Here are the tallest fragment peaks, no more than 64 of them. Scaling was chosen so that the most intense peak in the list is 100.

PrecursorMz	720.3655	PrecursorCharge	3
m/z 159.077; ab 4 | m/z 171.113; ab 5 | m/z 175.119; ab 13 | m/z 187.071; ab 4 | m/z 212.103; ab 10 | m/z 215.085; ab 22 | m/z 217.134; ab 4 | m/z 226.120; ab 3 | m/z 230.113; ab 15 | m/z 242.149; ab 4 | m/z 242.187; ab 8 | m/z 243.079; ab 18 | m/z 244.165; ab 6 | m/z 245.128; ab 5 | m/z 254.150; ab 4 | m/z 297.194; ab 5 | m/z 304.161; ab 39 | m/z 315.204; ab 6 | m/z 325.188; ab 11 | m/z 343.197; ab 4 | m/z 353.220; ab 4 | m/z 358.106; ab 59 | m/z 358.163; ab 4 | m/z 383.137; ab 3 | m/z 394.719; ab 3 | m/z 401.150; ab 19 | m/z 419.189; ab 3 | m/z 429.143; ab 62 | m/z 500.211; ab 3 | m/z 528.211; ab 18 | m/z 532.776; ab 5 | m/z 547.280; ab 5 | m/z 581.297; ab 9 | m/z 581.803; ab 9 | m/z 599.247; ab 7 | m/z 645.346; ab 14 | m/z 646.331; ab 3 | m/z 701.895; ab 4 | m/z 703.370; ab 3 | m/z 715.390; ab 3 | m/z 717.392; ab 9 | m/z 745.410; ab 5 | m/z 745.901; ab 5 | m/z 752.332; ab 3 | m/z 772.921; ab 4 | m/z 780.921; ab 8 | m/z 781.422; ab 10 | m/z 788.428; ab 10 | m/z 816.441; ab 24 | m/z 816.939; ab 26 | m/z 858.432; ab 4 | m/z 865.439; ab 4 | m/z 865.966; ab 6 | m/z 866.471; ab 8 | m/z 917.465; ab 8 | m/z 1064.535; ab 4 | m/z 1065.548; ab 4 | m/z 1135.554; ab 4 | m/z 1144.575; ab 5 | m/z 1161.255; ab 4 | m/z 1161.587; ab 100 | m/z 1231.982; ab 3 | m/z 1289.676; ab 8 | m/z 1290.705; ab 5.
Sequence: C[Pyro-carbamidomethyl]VDAVAASLKPFEAGLKDER
Confidence in the match: 75%
Measured neutral mass: 2158.075 Da
Explained peaks: 175.119 -> y1; 304.161 -> y2; 419.189 -> y3; 547.280 -> y4; 717.392 -> y6; 788.428 -> y7; 394.719 -> y7²⁺; 917.465 -> y8; 1064.535 -> y9; 532.776 -> y9²⁺; 1161.587 -> y10; 581.297 -> y10²⁺; 1289.676 -> y11; 645.346 -> y11²⁺; 701.895 -> y12²⁺; 745.410 -> y13²⁺; 780.921 -> y14²⁺; 816.441 -> y15²⁺; 865.966 -> y16²⁺; 243.079 -> b2; 358.106 -> b3; 429.143 -> b4; 528.211 -> b5; 599.247 -> b6; 1144.575 -> y10-NH3; 215.085 -> a2; 401.150 -> a4; 159.077 -> int AS; 171.113 -> int AV; 187.071 -> int DA; 212.103 -> int AAS-H2O; 217.134 -> int PF-CO; 230.113 -> int AAS; 242.149 -> int AVA; 242.187 -> int LK; 245.128 -> int PF; 343.197 -> int AASL; 581.803 -> y10²⁺ isotope; 781.422 -> y14²⁺ isotope; 816.939 -> y15²⁺ isotope; 866.471 -> y16²⁺ isotope; 1065.548 -> y9 isotope

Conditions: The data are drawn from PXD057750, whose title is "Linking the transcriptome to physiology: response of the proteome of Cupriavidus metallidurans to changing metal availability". This sample is of Cupriavidus metallidurans CH34 origin. Sample conditions: medium: Tris-buffered mineral salt medium with sodium gluconate. Digestion enzyme: trypsin. Mass spectrometer Orbitrap Exploris 480, fragmentation HCD.